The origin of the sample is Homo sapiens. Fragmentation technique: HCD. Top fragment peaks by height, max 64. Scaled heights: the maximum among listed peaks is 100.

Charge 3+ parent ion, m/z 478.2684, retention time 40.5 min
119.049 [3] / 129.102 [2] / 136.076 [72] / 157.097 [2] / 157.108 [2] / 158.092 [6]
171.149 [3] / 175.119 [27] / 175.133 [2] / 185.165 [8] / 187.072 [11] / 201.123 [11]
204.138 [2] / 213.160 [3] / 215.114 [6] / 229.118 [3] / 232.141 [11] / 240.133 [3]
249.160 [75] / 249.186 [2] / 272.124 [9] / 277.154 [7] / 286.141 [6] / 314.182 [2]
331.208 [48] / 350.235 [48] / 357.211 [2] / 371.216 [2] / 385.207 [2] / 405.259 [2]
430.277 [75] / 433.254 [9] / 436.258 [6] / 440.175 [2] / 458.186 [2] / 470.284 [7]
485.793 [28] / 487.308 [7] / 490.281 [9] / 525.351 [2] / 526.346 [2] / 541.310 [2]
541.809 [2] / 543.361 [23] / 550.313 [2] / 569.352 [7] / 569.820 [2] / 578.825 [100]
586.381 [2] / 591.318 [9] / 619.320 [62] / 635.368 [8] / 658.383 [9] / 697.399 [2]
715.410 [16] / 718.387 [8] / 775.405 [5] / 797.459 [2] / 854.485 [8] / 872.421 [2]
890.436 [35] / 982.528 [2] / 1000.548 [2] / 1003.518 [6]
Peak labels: 175.119 = y1, 232.141 = y2, 331.208 = y3, 430.277 = y4, 543.361 = y5, 658.383 = y6, 715.410 = y7, 1000.548 = y10, 433.254 = b3, 490.281 = b4, 619.320 = b5, 718.387 = b6, 775.405 = b7, 890.436 = b8, 1003.518 = b9, 157.108 = y1-H2O, 158.092 = y1-NH3, 215.114 = y2-NH3, 314.182 = y3-NH3, 697.399 = y7-H2O, 982.528 = y10-H2O, 872.421 = b8-H2O, 405.259 = a3, 129.102 = int. VG-CO, 157.097 = int. VG, 185.165 = int. IV-CO, 187.072 = int. GE, 201.123 = int. EV-CO, 213.160 = int. IV, 229.118 = int. EV, 249.160 = int. YI-CO, 272.124 = int. VGD, 277.154 = int. YI, 286.141 = int. GEV, 385.207 = int. VGDI, 136.076 = imm. Y
Top candidate: RYIGEVGDIVVGR
Confidence in the match: secure
Mods: none
Chemical formula: C63H105N19O19
Precursor mass error: -0.0 ppm
Explained intensity: 68%
Protein match: Exosome complex component RRP4 (EXOSC2, Q13868)
Protein positions: 75-87
Protein's organism: Homo sapiens
Observed mass: 1431.783 Da
Residues the ladder does not order: R1-I3